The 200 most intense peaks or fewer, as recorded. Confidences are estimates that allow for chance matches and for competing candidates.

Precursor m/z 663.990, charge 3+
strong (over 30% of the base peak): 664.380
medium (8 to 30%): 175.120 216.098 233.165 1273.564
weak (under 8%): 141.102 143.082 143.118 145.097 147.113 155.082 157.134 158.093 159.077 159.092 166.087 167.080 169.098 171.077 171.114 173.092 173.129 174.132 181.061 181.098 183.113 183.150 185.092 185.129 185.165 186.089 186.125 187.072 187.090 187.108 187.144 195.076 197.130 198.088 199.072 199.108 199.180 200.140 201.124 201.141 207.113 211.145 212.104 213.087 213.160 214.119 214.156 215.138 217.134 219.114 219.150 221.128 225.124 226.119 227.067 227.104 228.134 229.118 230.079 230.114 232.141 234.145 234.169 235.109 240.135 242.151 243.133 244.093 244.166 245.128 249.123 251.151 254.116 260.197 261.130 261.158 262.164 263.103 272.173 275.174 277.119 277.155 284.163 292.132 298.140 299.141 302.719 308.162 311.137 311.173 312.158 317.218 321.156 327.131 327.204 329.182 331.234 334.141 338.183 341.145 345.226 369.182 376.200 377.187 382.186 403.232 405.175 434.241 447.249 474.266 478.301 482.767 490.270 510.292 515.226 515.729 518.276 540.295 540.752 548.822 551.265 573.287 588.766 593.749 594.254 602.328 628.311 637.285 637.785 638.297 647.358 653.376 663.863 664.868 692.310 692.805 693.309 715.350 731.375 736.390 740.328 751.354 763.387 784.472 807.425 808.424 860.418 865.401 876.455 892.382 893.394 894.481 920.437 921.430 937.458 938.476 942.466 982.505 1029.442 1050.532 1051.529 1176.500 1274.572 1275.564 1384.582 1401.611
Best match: FLSQIQPFHC[Carbamidomethyl]EQ[Deamidated]ELGR
Match confidence: favoured, 75%
Precursor neutral mass: 1988.948 Da
Fragment annotation: 158.093 (y1-NH3); 175.120 (y1); 232.141 (y2); 233.165 (a2); 234.169 (a2 iso1); 261.158 (b2); 262.164 (b2 iso1); 311.173 (int(LSQ-H2O)); 329.182 (int(LSQ)); 345.226 (y3); 382.186 (int(PFH)); 474.266 (y4); 515.226 (y8^2+); 515.729 (y8^2+ iso1); 588.766 (y9^2+); 637.285 (y10^2+); 637.785 (y10^2+ iso1); 692.310 (y11-H2O^2+); 692.805 (y11-NH3^2+); 693.309 (y11-NH3^2+ iso1); 865.401 (y14^2+); 892.382 (y7); 1029.442 (y8); 1176.500 (y9); 1273.564 (y10); 1274.572 (y10 iso1); 1384.582 (y11-NH3); 1401.611 (y11)

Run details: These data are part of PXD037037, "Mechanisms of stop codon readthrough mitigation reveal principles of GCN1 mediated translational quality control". Species in the dataset: Caenorhabditis elegans and Homo sapiens. Enzyme: trypsin. Setup: Q Exactive HF, HCD.